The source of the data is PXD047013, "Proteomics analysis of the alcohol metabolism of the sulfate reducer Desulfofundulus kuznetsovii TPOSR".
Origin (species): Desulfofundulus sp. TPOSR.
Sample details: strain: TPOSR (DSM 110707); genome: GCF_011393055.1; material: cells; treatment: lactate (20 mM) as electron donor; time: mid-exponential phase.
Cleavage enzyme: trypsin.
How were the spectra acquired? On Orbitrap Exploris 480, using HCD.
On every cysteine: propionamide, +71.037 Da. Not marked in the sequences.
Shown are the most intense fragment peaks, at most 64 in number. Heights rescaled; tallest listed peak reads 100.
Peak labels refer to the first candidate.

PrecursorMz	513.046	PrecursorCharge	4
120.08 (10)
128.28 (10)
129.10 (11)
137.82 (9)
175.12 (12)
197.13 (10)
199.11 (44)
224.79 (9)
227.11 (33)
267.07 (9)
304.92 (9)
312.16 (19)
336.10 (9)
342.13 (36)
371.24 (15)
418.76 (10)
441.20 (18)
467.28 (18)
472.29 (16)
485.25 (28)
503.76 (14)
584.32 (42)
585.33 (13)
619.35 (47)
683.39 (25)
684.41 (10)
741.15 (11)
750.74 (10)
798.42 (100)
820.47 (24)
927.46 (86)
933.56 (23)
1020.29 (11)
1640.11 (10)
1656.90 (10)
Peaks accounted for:
120.08: imm. F
175.12: y(1)
312.16: internal PVD
371.24: y(3)
467.28: b(9)++
472.29: y(4)
619.35: y(5)
820.47: b(8)
933.56: b(9)
Sequences that fit:
#1 KGDHIIGVIPVDSVFTPVR, probability 90%
Chemical formula: C94H153N25O26 | Intensity explained: 24% | Precursor neutral mass: 2048.155 Da